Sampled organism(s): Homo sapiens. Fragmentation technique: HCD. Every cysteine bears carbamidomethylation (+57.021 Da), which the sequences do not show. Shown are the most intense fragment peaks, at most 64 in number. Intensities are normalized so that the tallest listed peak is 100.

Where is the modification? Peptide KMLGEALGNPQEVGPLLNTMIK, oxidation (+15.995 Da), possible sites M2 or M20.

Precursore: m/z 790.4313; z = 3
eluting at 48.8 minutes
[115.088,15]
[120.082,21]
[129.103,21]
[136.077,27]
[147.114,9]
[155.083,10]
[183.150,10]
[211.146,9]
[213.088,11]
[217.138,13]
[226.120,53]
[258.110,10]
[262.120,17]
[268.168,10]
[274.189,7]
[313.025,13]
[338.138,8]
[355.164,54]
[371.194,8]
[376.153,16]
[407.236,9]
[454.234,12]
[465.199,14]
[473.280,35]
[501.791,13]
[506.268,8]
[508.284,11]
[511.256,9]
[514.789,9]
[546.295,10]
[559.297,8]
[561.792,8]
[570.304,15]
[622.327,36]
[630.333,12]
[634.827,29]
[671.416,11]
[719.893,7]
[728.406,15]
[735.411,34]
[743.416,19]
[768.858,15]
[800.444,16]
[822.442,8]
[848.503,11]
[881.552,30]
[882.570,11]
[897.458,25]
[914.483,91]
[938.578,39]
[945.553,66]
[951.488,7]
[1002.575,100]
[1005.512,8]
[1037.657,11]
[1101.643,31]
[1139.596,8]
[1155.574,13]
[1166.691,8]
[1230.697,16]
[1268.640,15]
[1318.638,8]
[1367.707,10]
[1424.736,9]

Position of the modification: M20. Written out: KMLGEALGNPQEVGPLLNTM[Oxidation]IK. There is a fit between b9 at 914.483, y8 at 945.553 and y9 at 1002.575 and M20, and none between b9 at 914.483, y8 at 945.553 and y9 at 1002.575 and M2.

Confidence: 0.99
Annotated peaks:
ion	m/z
y9	1002.575
b9	914.483
y8	945.553
internal-PQE	355.164
internal-PQ	226.120
y9-CH4SO	938.578
y5	622.327
y8(2+)	473.280
y6	735.411
y10	1101.643
y8-CH4SO	881.552
b12(2+)	634.827
b9-NH3	897.458
y1-H2O	129.103
b7	743.416
y11	1230.697
b8	800.444
y13(2+)	728.406
b11(2+)	570.304
b12	1268.640
y9(2+)	501.791
internal-PQEV	454.234
b6	630.333
y4	508.284
y7	848.503
y6-CH4SO	671.416
b13	1367.707
internal-GPL	268.168
internal-PL-CO	183.150
internal-GP	155.083
internal-QE	258.110
b14	1424.736
y1	147.114
internal-PL	211.146
y3	407.236
internal-PQEVG	511.256
b10(2+)	506.268
internal-LGEA	371.194
b11	1139.596
y11-CH4SO	1166.691
b5	559.297
b11-NH3(2+)	561.792
y13-NH3(2+)	719.893